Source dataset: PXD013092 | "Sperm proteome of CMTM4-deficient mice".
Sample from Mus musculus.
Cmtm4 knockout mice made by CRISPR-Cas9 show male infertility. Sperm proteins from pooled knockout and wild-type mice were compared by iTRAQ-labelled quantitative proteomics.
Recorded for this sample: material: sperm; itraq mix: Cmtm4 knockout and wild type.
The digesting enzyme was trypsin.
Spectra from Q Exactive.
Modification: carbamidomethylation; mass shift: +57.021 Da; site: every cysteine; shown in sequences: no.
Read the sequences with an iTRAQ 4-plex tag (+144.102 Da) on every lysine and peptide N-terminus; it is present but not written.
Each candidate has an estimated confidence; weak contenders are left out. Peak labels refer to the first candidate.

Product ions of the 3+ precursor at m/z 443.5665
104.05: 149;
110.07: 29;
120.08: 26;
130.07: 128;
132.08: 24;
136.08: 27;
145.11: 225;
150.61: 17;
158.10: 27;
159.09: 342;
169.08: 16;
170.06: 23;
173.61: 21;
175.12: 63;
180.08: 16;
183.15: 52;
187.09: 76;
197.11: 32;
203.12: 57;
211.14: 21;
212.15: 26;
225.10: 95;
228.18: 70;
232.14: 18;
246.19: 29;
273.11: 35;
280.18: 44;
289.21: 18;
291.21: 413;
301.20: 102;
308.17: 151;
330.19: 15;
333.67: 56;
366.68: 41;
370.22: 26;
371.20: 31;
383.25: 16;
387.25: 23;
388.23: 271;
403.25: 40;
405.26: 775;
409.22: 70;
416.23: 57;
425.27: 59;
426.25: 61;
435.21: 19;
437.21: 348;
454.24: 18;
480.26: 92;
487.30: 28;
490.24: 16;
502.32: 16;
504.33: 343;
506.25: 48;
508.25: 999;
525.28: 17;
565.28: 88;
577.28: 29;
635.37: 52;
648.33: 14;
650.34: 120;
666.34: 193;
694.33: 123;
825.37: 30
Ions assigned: 508.25 is b3 | 405.26 is y2 | 291.21 is y1 | 437.21 is b2 | 504.33 is y3 | 159.09 is imm W | 388.23 is y2-NH3 | 145.11 is intact tag | 666.34 is a4 | 308.17 is b1 | 104.05 is imm M | 694.33 is b4 | 480.26 is a3 | 409.22 is a2 | 635.37 is y4 | 280.18 is a1 | 825.37 is b5 | 487.30 is y3-NH3 | 136.08 is imm Y | 387.25 is y2-H2O | 490.24 is b3-H2O
Hits:
1. YEAWMVNK | confident
PTMs: only the fixed ones; Theoretical neutral mass: 1327.6838 Da; Explained intensity: 72%; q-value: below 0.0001; Source protein: Diazepam-binding inhibitor-like 5 (Dbil5, O09035); Protein's organism: Mus musculus